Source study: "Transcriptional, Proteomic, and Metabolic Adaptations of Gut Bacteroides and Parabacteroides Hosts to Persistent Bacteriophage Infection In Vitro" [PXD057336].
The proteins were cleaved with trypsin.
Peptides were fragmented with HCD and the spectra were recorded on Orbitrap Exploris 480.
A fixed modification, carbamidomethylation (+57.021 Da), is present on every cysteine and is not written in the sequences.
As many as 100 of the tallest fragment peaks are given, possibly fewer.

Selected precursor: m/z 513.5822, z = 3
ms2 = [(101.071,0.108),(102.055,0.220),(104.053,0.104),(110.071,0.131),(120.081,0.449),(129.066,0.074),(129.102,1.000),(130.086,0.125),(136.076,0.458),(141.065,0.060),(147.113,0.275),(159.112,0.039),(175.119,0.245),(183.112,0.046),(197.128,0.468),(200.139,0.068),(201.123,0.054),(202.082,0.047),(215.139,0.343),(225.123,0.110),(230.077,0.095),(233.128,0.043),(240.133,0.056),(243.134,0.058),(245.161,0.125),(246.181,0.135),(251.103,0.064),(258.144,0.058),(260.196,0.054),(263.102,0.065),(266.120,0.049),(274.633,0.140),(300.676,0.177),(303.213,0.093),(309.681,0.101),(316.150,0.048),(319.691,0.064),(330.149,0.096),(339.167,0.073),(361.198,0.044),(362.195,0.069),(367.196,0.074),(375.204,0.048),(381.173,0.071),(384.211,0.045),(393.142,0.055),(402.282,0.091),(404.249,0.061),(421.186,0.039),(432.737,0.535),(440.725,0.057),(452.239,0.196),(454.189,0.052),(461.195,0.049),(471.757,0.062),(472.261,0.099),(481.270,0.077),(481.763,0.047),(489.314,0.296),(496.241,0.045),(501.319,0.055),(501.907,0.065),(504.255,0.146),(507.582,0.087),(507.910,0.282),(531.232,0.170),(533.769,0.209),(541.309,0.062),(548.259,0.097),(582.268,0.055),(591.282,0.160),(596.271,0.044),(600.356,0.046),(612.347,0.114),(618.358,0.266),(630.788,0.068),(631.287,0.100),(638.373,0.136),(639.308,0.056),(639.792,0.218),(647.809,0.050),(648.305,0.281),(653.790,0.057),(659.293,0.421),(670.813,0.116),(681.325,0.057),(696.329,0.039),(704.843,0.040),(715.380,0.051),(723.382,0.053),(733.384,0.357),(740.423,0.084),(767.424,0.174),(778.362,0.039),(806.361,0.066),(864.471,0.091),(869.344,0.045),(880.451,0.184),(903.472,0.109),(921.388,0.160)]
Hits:
- MRNEQFDESVKR (confident, 99%)
Mods: none
Molecular formula: C63H103N21O22S
Monoisotopic mass: 1537.7307 Da
Precursor error: -3.9 ppm
Backbone bonds with an ion: 8 of 11
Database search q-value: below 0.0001
Precursor neutral mass: 1537.725 Da
Peak labels: [(101.07, "Imm-Q"), (102.06, "Imm-E"), (104.05, "Imm-M"), (120.08, "Imm-F"), (175.12, "y1"), (245.16, "y4²⁺"), (266.12, "b4²⁺"), (300.68, "y5-H2O²⁺"), (303.21, "y2"), (309.68, "y5²⁺"), (316.15, "int ESV"), (330.15, "b5²⁺"), (367.20, "y6²⁺"), (402.28, "y3"), (440.73, "y7²⁺"), (461.20, "b7²⁺"), (489.31, "y4"), (496.24, "y8-NH3²⁺"), (507.58, "precursor-H2O³⁺"), (507.91, "precursor-NH3³⁺"), (531.23, "b4"), (618.36, "y5"), (659.29, "b5"), (715.38, "y6-H2O"), (733.38, "y6"), (778.36, "a6"), (806.36, "b6"), (880.45, "y7"), (921.39, "b7")]